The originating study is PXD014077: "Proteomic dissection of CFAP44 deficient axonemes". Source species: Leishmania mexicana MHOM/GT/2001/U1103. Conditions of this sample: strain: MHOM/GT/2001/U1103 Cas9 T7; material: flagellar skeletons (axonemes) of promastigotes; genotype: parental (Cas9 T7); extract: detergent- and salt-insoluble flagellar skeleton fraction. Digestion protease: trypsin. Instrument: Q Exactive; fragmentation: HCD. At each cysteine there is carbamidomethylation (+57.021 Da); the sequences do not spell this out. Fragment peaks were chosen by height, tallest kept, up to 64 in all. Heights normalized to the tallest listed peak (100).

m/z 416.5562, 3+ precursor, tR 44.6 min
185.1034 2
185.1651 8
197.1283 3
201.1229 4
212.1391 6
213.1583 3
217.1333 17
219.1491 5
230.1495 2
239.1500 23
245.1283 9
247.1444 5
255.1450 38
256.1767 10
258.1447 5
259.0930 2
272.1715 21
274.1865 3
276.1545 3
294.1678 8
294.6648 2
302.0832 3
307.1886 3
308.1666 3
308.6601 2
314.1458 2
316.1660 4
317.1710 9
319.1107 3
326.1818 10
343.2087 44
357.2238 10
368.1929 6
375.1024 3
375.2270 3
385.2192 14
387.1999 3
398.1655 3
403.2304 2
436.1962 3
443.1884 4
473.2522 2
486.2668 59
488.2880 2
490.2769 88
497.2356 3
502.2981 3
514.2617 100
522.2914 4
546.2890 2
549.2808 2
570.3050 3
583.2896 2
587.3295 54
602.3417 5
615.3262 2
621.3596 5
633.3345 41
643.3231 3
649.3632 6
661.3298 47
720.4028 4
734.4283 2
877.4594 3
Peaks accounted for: y2 at 272.1715; y3 at 343.2087; y4 at 490.2769; y5 at 587.3295; y5^2+ at 294.1678; b2 at 256.1767; b3 at 385.2192; b4 at 514.2617; b5 at 661.3298; y2-17 at 255.1450; y3-17 at 326.1818; y4-17 at 473.2522; y5-17 at 570.3050; b2-17 at 239.1500; b3-17 at 368.1929; b4-17 at 497.2356; b5-18 at 643.3231; a3 at 357.2238; a4 at 486.2668; a5 at 633.3345; internal FP-28 at 217.1333; internal FP at 245.1283; internal EE at 259.0930; internal PFA at 316.1660
Peptide matches: {"VREEFPFAPR": 0.99}
Mods: none
Precursor mass error: +0.7 ppm
Cleavages seen: 7 of 9
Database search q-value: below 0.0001
Source protein: Uncharacterized protein (LMXM_27_0010, E9AYQ3)
Protein positions: 235-244
Species: Leishmania mexicana
Observed mass: 1246.647 Da